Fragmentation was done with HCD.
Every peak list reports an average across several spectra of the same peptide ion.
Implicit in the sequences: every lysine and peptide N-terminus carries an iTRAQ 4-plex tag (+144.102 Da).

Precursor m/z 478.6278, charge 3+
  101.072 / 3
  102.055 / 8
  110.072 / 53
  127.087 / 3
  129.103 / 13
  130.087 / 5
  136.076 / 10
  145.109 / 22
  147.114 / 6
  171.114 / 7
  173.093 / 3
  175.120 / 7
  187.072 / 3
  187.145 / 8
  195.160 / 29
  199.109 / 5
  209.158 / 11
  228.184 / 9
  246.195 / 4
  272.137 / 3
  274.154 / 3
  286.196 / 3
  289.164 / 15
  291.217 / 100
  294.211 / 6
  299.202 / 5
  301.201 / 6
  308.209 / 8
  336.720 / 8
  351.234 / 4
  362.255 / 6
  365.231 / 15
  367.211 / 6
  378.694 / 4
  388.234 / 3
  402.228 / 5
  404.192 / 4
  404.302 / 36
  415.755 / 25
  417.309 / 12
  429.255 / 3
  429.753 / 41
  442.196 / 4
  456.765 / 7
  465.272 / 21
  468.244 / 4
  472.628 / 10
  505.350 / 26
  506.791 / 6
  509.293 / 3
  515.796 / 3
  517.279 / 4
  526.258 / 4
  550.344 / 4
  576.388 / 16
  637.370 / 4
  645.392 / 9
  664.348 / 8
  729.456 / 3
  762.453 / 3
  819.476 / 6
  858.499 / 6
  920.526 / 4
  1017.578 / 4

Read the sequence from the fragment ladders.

The precursor ion at m/z 478.6278 carries charge 3+, so its neutral mass is 1432.862 Da.

y series | from C-terminus | start H2O + H+ (19.018):
y1 291.217: +272.199 = K(+144.10)
y2 404.302: +113.085 = L/I
y3 505.350: +101.048 = T
y4 576.388: +71.038 = A
y ion 762.453: +186.065 = maybe W, or A + D, or E + G; order not shown
y ion 819.476: +57.023 = G
y ion 920.526: +101.050 = T
y ion 1017.578: +97.052 = P
Interval from the last y ion to the full peptide (MH+): 416.29 = K(+144.10) with the terminal +144.10

In the b series, reading runs from the N-terminus and begins at a proton (1.007):
b1 417.309: +416.302 = K(+144.10) with the terminal +144.10
b ion 729.456: +312.147 = a gap, not read here
b ion 858.499: +129.043 = E

Joining the ladders at b 729.456 and y 762.453: 57.03 = G

For the matched peptide, KPTGGEATIK, the calculated mass is 1432.861 Da. The steps do not tell L from I, so the letters chosen there are not shown by the ladders.

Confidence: near certain, 99%
Assigned peaks: 102.055 (imm E) | 145.109 (whole tag) | 171.114 (PT-28 internal) | 173.093 (AT internal) | 187.072 (GE internal) | 199.109 (PT internal) | 209.158 (b1^2) | 291.217 (y1) | 299.202 (b3-18^2) | 308.209 (b3^2) | 336.720 (b4^2) | 365.231 (b5^2) | 404.302 (y2) | 417.309 (b1) | 429.753 (b6^2) | 442.196 (PTGGE internal) | 465.272 (b7^2) | 472.628 (precursor-18^3) | 505.350 (y3) | 506.791 (b8-18^2) | 509.293 (y9^2) | 515.796 (b8^2) | 576.388 (y4) | 729.456 (b5) | 762.453 (y6) | 819.476 (y7) | 858.499 (b6) | 920.526 (y8) | 1017.578 (y9)